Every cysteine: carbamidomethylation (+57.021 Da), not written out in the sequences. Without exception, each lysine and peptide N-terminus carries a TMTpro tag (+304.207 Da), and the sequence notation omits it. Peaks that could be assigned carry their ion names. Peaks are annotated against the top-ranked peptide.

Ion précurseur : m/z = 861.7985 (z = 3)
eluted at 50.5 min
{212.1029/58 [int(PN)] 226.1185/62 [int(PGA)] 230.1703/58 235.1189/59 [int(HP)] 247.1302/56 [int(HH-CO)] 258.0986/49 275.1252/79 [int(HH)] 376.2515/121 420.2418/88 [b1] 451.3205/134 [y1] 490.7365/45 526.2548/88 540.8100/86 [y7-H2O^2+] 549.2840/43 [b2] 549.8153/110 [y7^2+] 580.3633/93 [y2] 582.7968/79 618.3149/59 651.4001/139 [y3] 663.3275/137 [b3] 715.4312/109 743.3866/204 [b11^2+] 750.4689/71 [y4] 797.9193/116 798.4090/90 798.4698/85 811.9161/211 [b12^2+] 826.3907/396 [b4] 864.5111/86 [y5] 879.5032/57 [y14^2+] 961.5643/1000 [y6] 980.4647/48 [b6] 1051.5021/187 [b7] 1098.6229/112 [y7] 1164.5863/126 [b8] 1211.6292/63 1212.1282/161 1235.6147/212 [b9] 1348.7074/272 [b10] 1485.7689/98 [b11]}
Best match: DQ(+0.98)NYPGAIAIHHPNVAEK, 80%; else DQN(+0.98)YPGAIAIHHPNVAEK, 20%
Species: Achromobacter lyticus
Observed mass: 2582.374 Da

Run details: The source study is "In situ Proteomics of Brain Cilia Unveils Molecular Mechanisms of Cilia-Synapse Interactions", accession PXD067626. Sample species: Mus musculus. Recorded for this sample: extract: streptavidin-enriched biotinylated proteins; fraction: fraction 4. Peptides were generated by digestion with trypsin. Fragmentation was carried out by HCD.